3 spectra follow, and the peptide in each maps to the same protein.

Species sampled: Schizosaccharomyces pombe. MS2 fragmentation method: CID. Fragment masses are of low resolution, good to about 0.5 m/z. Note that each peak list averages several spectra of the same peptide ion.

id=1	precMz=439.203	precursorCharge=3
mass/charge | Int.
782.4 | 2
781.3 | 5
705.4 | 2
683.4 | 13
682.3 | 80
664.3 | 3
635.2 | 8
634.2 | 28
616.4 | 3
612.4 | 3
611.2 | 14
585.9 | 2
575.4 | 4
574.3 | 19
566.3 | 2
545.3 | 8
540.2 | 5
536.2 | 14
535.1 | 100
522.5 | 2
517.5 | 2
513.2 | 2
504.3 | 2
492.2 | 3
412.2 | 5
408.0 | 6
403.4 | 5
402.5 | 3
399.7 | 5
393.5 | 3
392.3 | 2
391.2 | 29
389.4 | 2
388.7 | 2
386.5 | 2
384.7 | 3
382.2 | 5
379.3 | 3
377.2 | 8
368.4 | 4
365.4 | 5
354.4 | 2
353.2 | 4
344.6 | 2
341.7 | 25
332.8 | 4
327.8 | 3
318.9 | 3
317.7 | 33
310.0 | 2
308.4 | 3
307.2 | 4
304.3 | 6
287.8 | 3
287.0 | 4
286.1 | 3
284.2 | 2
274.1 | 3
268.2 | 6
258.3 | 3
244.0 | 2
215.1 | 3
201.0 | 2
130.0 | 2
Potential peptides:
1. DGHTEAAVDLC(cam)K [99%]
Annotated peaks:
* 535.1 = y4
* 682.3 = b7
* 317.7 = y5^2
* 391.2 = b8^2
* 634.2 = y5
* 341.7 = b7^2
* 536.2 = y4 13C
* 611.2 = b6
* 683.4 = b7 13C
* 635.2 = y5 13C
* 540.2 = b5
* 781.3 = b8
* 353.2 = y6^2
* 307.2 = y2
* 310.0 = b3
* 130.0 = y1-NH3
* 782.4 = b8 13C
* 705.4 = y6

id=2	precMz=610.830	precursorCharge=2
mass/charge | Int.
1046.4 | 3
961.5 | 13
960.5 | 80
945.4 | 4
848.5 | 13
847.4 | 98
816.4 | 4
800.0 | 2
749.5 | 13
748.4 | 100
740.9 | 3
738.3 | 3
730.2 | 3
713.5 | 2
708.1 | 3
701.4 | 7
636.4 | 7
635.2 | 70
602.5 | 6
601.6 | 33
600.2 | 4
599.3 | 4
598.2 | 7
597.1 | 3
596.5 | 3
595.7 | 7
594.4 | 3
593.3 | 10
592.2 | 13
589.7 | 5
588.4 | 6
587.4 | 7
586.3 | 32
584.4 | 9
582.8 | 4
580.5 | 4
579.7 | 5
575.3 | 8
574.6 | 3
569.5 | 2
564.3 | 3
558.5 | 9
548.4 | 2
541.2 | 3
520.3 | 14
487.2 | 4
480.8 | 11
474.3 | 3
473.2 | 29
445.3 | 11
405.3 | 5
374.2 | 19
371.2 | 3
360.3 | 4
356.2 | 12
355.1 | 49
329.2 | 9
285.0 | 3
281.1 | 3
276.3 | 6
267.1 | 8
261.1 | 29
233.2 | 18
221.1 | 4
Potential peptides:
1. FLIVLDDETR [99%]
Annotated peaks:
* 748.4 = y6
* 847.4 = y7
* 960.5 = y8
* 635.2 = y5
* 601.6 = prec-H2O^2
* 586.3 = b5
* 261.1 = b2
* 473.2 = b4
* 374.2 = b3
* 233.2 = a2
* 520.3 = y4
* 961.5 = y8 13C
* 848.5 = y7 13C
* 749.5 = y6 13C
* 445.3 = a4
* 480.8 = y8^2
* 587.4 = b5 13C
* 701.4 = b6
* 405.3 = y3
* 945.4 = b8
* 816.4 = b7
* 1046.4 = b9
* 474.3 = b4 13C
* 730.2 = y6-H2O

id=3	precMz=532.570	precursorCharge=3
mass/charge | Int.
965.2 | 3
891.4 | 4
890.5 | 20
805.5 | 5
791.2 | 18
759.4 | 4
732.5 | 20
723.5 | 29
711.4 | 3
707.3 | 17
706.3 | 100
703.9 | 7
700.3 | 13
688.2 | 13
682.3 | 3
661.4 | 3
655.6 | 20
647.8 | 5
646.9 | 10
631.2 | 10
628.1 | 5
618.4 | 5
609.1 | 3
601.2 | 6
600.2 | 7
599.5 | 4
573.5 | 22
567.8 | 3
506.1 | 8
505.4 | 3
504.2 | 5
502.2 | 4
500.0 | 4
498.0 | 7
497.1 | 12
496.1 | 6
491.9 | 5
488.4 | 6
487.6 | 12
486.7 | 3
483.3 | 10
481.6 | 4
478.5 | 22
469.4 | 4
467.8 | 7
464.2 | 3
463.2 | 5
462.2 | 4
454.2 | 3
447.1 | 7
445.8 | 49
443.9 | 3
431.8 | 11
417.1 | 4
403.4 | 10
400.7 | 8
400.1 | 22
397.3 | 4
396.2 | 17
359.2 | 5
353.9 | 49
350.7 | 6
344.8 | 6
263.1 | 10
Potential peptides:
1. HSSGYVC(cam)VPM(ox)TGER [99%]
Annotated peaks:
* 706.3 = y6
* 445.8 = b8^2
* 353.9 = y6^2
* 890.5 = b8
* 791.2 = b7
* 396.2 = b7^2
* 707.3 = y6 13C
* 688.2 = y6-H2O
* 646.9 = b12^2
* 631.2 = b6
* 403.4 = y7^2
* 483.3 = y8^2
* 618.4 = b11^2
* 891.4 = b8 13C
* 462.2 = y4
* 567.8 = b10^2
* 711.4 = b13^2

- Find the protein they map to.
  3,4-dihydroxy-2-butanone 4-phosphate synthase (SPBC23E6.06c, O60181).

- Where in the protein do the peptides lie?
  FLIVLDDETR (17-26), HSSGYVCVPMTGER (50-63), DGHTEAAVDLCK (141-152).

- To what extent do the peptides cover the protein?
  36 of the 204 residues, or 18%.